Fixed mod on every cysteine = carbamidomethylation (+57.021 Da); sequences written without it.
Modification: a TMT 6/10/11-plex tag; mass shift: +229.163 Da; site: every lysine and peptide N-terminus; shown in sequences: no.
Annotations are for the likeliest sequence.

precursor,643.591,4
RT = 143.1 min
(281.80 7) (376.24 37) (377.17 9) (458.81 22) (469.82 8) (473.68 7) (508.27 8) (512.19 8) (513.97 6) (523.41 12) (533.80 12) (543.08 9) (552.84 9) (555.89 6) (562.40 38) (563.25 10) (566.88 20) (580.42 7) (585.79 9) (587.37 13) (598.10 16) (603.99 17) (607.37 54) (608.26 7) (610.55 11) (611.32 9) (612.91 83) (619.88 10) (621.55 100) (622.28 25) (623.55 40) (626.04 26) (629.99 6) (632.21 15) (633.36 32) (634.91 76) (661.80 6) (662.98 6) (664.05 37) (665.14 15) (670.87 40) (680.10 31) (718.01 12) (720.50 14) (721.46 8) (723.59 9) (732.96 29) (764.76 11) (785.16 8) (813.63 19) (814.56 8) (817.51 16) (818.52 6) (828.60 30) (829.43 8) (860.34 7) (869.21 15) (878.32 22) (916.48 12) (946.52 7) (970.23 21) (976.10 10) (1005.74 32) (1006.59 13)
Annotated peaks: 376.24 is y1, 562.40 is y2, 281.80 is y2++, 633.36 is y3, 469.82 is y6++, 533.80 is y7++, 607.37 is y8++, 664.05 is y9++, 720.50 is y10++, 785.16 is y11++, 813.63 is y12++, 878.32 is y13++, 976.10 is y15++, 508.27 is b2, 621.55 is b3, 946.52 is b6, 623.55 is b9++, 680.10 is b10++, 970.23 is b15++, 1005.74 is b16++, 670.87 is b10-H2O++, 817.51 is b5 or b12++, 377.17 is y1 isotope, 563.25 is y2 isotope
Likeliest peptide: DYIPVEGELLFQPGEAWK and a sodium ion in place of a proton (+21.982 Da), position not fixed by the fragments
How sure: 90%
Observed mass: 2570.335 Da

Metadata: The specimen is from Homo sapiens. Conditions of this sample: fraction: 5. Cleavage enzyme: trypsin. Data were collected with CID fragmentation on Orbitrap Fusion Lumos. Fragment tolerance: 0.5 m/z.